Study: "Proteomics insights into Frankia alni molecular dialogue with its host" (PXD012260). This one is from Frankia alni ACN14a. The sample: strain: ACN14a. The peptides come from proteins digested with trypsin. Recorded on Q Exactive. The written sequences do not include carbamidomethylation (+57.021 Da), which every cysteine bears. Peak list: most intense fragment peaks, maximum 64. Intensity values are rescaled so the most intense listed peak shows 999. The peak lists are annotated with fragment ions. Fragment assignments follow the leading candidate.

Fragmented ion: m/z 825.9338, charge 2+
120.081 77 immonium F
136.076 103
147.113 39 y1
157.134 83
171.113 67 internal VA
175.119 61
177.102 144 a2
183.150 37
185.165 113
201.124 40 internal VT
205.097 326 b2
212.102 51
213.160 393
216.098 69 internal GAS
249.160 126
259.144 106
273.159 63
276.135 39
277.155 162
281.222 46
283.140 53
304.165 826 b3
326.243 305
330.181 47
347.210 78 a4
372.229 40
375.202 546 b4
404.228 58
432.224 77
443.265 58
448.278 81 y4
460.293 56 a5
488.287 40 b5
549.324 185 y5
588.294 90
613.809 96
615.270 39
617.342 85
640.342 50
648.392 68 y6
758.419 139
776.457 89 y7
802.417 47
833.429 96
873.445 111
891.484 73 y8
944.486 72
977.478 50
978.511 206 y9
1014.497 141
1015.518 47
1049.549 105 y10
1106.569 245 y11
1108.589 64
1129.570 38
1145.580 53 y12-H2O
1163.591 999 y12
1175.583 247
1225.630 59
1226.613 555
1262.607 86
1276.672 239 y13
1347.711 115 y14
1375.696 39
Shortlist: {"GFVAIGGASDQVTTSLK": 0.90}
Modified residues: none; Formula: C72H119N19O25; Theoretical neutral mass: 1649.8625 Da; Precursor error: -5.7 ppm; Backbone bonds with an ion: 13 of 16; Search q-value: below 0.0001; From protein: Proteasome subunit alpha (prcA, Q0RLT6); Position in protein: 151-167; Stretches of unproven order: G1-F2, T14-L16
Probable co-eluting peptide: LYLSPTGSPNAFATGR/2 at m/z 826.43, with 175.119 y1 | 277.155 b2 | 404.228 y4 | 833.429 y8 | 977.478 y10 | 1175.583 y12 | 1262.607 y13 | 1375.696 y14